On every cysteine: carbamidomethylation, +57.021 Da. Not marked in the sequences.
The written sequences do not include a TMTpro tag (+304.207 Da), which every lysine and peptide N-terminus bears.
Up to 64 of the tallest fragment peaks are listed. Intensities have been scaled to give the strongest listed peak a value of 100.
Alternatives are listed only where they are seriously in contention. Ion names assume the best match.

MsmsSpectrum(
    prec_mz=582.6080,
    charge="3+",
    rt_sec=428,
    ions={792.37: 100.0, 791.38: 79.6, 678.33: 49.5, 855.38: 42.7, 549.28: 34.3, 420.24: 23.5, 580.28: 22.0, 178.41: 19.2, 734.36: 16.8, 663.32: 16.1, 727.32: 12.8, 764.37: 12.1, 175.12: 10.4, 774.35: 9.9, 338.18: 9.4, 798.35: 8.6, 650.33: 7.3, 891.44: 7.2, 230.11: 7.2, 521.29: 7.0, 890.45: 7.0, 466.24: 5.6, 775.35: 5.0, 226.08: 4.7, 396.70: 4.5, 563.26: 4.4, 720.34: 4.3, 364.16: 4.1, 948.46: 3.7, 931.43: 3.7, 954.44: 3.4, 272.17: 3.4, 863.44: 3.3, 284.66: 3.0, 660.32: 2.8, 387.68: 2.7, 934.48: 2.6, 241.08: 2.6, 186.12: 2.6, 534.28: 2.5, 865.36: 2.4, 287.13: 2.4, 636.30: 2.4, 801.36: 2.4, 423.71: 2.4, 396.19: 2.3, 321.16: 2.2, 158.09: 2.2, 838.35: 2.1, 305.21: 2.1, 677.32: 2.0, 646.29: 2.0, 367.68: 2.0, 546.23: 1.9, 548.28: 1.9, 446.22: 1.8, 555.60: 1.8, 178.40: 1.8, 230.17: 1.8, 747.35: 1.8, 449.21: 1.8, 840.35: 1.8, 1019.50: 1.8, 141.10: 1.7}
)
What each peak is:
y1	175.12
y2	338.18
y3	466.24
y4	580.28
y5	727.32
y5(2+)	364.16
y6	798.35
y7	855.38
y8	954.44
b1	420.24
b2	549.28
b3	678.33
b4	792.37
b5	891.44
b6	948.46
b7	1019.50
y1-17	158.09
y2-17	321.16
y3-17	449.21
y4-17	563.26
y5-64	663.32
y6-64	734.36
y7-64	791.38
y7-17	838.35
y8-64	890.45
b3-18	660.32
b4-18	774.35
b4-17	775.35
b6-17	931.43
a2	521.29
a3	650.33
a4	764.37
a5	863.44
cleaved tag	305.21
Best hit: DEENVGAM[Oxidation]NQYR
Assignment confidence: 0.99
Formula: C65[13C]7H113N19[15N]2O27S; Theoretical neutral mass: 1744.8011 Da; Precursor mass error: +0.6 ppm; Intensity explained: 85%; Bonds covered: 11 of 11; Taxon: Homo sapiens; Stretches of unproven order: none

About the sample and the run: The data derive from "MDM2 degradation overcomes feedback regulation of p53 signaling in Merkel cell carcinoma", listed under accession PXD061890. Species of origin: Homo sapiens. Proteins were proteolysed with trypsin. Tandem mass spectra were obtained on Orbitrap Fusion Lumos by means of HCD fragmentation.